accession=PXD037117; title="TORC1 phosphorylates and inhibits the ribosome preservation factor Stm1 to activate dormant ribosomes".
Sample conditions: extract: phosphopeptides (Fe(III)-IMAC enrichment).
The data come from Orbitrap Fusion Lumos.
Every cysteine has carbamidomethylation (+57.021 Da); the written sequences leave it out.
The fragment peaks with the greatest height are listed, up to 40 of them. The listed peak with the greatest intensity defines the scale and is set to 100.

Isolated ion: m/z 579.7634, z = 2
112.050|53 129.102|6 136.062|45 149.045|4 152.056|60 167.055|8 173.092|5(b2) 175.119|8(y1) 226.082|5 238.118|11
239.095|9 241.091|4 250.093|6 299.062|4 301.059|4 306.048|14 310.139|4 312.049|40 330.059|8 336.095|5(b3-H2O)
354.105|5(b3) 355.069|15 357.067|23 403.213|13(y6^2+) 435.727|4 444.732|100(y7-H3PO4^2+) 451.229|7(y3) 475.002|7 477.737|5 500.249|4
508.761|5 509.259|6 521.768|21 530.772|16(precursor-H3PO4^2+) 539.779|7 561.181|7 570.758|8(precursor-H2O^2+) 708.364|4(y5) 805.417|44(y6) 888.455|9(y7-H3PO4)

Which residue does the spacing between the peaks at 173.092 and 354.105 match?
The gap equals 181.013 and corresponds to threonine (T) with phosphorylation, which has a residue mass of 181.014.

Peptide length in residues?
Residue count: 9.

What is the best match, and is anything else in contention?
ATT(ph)PEKFER 99%

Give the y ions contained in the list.
y1, y3, y5 and y6.